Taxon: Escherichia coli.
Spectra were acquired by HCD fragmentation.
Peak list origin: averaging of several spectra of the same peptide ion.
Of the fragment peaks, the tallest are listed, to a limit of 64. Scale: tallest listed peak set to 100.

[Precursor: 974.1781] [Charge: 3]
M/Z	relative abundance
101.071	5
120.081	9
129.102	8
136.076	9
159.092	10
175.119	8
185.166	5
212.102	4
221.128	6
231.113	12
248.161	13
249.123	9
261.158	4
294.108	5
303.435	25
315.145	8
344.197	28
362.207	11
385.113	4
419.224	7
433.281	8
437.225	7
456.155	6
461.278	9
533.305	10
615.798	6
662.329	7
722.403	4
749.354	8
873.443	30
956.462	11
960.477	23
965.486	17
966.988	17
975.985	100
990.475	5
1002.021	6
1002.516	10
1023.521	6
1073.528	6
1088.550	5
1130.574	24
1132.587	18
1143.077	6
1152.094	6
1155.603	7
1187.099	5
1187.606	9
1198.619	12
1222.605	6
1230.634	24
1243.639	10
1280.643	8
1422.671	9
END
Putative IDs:
1. FTLVSAQQLSM[Oxidation]AKQQLGLSPQDSLGTR 99%
Modifications: oxidation on M11; Molecular formula: C125H210N36O42S; Theoretical neutral mass: 2919.5124 Da; Intensity explained: 47%; From protein: Penicillin-binding protein activator LpoB (lpoB, P0AB38); Species: Escherichia coli; Residues whose order the peaks leave open: F1-T2, A6-Q8, S10-M11, A12-Q15, P20-D22, S23-T26
Peak labels:
* 175.12 = y1
* 533.31 = y5
* 873.44 = y8
* 437.23 = y8++
* 960.48 = y9
* 1073.53 = y10
* 1130.57 = y11
* 1243.64 = y12
* 966.99 = y18++
* 1023.52 = y19++
* 1187.10 = y22++
* 1230.63 = y23++
* 249.12 = b2
* 362.21 = b3
* 461.28 = b4
* 1222.61 = b11
* 1143.08 = y21-NH3++
* 1198.62 = y23-CH4SO++
* 231.11 = b2-H2O
* 344.20 = b3-H2O
* 221.13 = a2
* 433.28 = a4
* 101.07 = immonium Q
* 120.08 = immonium F
* 1187.61 = y22++ M+1